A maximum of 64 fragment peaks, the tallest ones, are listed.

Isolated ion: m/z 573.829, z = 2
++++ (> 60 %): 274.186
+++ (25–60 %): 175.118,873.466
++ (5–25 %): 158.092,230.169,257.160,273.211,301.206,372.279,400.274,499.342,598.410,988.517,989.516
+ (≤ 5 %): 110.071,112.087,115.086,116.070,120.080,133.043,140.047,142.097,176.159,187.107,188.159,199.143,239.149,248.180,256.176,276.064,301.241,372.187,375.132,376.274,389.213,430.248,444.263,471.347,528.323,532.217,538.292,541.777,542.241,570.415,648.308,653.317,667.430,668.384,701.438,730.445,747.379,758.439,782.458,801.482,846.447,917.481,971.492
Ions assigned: 274.19 = y2 | 873.47 = b6 | 175.12 = y1 | 499.34 = b3 | 230.17 = cleaved tag | 400.27 = b2 | 301.21 = b1 | 598.41 = b4 | 257.16 = y2-NH3 | 273.21 = a1 | 158.09 = y1-NH3 | 372.28 = a2 | 133.04 = imm(C(cam)) | 846.45 = y7 | 747.38 = y6 | 758.44 = b5 | 375.13 = int VC(+57.02)D | 276.06 = int C(+57.02)D | 471.35 = a3 | 112.09 = imm(R-NH3) | 730.45 = a5 | 648.31 = y5 | 570.42 = a4 | 532.22 = y4-NH3 | 372.19 = y3-NH3 | 389.21 = y3 | 199.14 = int VV | 256.18 = y2-H2O
Ranking:
#1 (+229.16)-AVVVC(+57.02)DVR - very strong, 99%
PTMs: a TMT 6/10/11-plex tag on the N-terminus and carbamidomethylation on C5
Monoisotopic mass: 1145.6430 Da
Bonds covered: 7 of 7
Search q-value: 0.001
Source protein: RRM domain-containing protein (NEMVEDRAFT_v1g112507, A7SBS2)
Order taken from the database: none

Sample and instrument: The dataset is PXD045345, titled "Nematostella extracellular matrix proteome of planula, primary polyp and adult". Taxonomy: Nematostella vectensis. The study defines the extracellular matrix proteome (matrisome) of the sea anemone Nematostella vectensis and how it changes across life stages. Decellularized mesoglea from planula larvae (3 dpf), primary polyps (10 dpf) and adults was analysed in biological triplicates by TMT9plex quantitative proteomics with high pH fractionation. Protein cleavage by trypsin. Acquisition instrument: Q Exactive.